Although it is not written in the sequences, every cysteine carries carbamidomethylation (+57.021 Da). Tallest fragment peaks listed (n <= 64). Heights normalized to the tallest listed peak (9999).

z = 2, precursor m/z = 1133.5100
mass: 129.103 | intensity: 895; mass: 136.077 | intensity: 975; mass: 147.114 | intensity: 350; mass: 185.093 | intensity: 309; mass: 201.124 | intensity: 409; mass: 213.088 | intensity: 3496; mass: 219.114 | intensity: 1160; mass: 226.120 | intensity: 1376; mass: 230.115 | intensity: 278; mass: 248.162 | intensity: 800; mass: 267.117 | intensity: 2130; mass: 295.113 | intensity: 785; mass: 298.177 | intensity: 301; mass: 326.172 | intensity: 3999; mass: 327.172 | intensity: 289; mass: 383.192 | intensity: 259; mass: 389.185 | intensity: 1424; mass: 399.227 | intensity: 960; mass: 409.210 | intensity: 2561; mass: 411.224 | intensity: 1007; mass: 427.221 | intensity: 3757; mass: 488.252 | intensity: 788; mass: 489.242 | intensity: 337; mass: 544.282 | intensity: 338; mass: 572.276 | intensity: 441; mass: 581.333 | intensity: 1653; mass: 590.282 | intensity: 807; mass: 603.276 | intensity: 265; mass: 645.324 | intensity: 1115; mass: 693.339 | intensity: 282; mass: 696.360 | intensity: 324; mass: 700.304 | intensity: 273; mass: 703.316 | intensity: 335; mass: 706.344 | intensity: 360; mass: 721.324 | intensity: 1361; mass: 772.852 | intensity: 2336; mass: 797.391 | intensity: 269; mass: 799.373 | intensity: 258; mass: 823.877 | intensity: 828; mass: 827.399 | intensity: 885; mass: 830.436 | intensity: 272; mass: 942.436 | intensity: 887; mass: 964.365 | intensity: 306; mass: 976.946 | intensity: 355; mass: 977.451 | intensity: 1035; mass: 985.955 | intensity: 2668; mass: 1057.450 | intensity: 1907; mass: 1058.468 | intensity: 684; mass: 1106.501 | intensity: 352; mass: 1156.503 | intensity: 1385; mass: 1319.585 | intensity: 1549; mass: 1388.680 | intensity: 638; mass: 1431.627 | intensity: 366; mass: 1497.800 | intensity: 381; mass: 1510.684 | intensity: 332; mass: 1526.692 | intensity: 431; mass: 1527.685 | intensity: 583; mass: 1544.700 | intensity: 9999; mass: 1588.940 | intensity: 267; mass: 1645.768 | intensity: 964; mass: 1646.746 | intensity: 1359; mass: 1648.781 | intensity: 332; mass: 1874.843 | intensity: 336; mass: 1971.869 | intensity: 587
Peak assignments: 147.114 (y1+), 248.162 (y2+), 411.224 (y3+), 581.333 (y5+), 696.360 (y6+), 827.399 (y7+), 942.436 (y8+), 1057.450 (y9+), 1319.585 (y11+), 1544.700 (y13+), 772.852 (y13++), 1645.768 (y14+), 985.955 (y17++), 295.113 (b2+), 721.324 (b6+), 129.103 (y1-H2O+), 1526.692 (y13-H2O+), 1527.685 (y13-NH3+), 976.946 (y17-H2O++), 977.451 (y17-NH3++), 703.316 (b6-H2O+), 267.117 (a2+), 185.093 (internal PD-CO), 213.088 (internal PD), 226.120 (internal PQ), 326.172 (internal PDL), 389.185 (internal PQY), 427.221 (internal PDLT), 488.252 (internal PQYV), 603.276 (internal PQYVD), 136.077 (immonium Y)
Rank 1: YMPDLTPQYVDDMDGLYTK selected as M+1 - 90%
Modified residues: none | Chemical formula: C101H149N21O34S2 | Share of listed intensity explained: 72% | Protein: Polynucleotide 5'-hydroxyl-kinase NOL9 (NOL9, Q5SY16) | Measured neutral mass: 2265.005 Da (M+1 peak) | Order not shown by the fragments: Y1-M2, P3-L5, P7-Q8, Y9-V10, G15-L16

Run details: Organism(s): Homo sapiens. Digestion enzyme: trypsin. Peptides were fragmented with HCD.